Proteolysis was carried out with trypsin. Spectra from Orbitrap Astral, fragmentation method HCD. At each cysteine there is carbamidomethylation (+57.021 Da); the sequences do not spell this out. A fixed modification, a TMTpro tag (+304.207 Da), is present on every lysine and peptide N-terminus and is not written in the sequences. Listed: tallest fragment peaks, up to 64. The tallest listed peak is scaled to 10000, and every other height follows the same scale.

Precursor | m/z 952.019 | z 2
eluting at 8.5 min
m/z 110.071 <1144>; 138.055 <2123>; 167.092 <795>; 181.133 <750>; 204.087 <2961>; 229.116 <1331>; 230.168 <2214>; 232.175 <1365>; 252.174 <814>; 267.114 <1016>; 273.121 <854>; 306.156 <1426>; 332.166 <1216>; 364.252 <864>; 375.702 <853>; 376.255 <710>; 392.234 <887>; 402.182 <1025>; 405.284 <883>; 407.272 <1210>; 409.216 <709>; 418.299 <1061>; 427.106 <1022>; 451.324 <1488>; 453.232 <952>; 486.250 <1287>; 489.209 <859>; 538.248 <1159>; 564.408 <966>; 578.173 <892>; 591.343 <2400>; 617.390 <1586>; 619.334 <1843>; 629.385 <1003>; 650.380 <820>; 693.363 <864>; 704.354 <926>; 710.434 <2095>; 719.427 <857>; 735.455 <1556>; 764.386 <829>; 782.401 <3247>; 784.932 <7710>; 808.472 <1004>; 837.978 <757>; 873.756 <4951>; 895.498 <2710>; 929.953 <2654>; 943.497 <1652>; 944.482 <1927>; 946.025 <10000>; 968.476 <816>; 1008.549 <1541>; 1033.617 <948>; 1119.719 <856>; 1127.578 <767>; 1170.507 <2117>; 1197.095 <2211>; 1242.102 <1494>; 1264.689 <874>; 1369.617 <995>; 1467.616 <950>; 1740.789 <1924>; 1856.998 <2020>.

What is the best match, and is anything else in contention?
1) EANYIAEELDK [very strong, 99%]

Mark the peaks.
y1 at 451.324 | y4 at 808.472 | y6 at 1008.549 | b3 at 619.334 | b4 at 782.401 | b5 at 895.498 | b4-H2O at 764.386 | a3 at 591.343 | p-NH3²⁺ at 943.497

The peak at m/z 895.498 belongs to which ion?
That's b5 at m/z 895.498, in other words the first 5 residues (EANYI), charge 1+.

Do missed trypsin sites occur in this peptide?
No.

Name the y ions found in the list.
y1, y4 and y6.